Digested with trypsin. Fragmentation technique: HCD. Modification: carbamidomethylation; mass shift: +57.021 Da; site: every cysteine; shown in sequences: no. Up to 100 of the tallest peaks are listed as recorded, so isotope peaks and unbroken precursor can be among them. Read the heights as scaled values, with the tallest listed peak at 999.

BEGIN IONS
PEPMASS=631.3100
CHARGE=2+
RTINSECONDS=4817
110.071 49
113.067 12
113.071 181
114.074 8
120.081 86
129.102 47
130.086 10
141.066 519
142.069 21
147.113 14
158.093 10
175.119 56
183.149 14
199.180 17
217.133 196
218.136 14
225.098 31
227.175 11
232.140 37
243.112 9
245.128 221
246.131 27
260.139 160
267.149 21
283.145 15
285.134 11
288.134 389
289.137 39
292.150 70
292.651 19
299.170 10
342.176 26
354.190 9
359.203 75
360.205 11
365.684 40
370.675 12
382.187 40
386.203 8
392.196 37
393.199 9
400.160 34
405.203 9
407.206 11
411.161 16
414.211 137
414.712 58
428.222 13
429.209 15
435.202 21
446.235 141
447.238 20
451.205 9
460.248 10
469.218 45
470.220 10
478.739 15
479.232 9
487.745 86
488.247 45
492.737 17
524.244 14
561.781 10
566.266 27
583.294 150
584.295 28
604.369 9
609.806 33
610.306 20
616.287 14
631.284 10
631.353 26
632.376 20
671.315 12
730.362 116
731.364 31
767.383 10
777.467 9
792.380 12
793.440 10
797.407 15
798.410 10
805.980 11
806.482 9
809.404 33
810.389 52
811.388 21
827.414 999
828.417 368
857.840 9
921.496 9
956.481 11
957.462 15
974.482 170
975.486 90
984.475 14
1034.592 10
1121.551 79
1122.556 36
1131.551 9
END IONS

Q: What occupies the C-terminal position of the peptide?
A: The residue is arginine (R).

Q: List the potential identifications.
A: [Carbamyl]-PFFPFHSPSR
How sure: 0.99
Also possible: nothing close

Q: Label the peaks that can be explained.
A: 827.414 [y(7)] | 141.066 [b(1)] | 288.134 [b(2)] | 828.417 [y(7) 13C] | 245.128 [int. FP] | 217.133 [int. FP-CO] | 113.071 [a(1)] | 974.482 [y(8)] | 260.139 [a(2)] | 583.294 [y(5)] | 446.235 [y(4)] | 414.211 [y(7)^2] | 730.362 [y(6)] | 975.486 [y(8) 13C] | 487.745 [y(8)^2] | 120.081 [Imm-F] | 1121.551 [y(9)] | 359.203 [y(3)] | 292.150 [y(5)^2] | 414.712 [y(7)^2 13C] | 175.119 [y(1)] | 810.389 [y(7)-NH3] | 110.071 [Imm-H] | 488.247 [y(8)^2 13C] | 469.218 [int. PFHS] | 365.684 [y(6)^2] | 382.187 [int. PFH] | 289.137 [b(2) 13C] | 392.196 [int. FFP] | 1122.556 [y(9) 13C] | 809.404 [y(7)-H2O] | 225.098 [int. HS] | 731.364 [y(6) 13C] | 584.295 [y(5) 13C] | 246.131 [int. FP 13C] | 566.266 [y(5)-NH3] | 342.176 [y(3)-NH3] | 142.069 [b(1) 13C] | 435.202 [b(3)] | 811.388 [y(7)-NH3 13C] | 447.238 [y(4) 13C] | 292.651 [y(5)^2 13C] | 429.209 [y(4)-NH3] | 957.462 [y(8)-NH3] | 283.145 [y(5)-H2O^2] | 478.739 [y(8)-H2O^2] | 218.136 [int. FP-CO 13C] | 428.222 [y(4)-H2O] | 285.134 [int. FH] | 360.205 [y(3) 13C] | 407.206 [a(3)] | 956.481 [y(8)-H2O] | 158.093 [y(1)-NH3] | 470.220 [int. PFHS 13C] | 393.199 [int. FFP 13C] | 405.203 [y(7)-H2O^2] | 479.232 [y(8)-NH3^2] | 114.074 [a(1) 13C]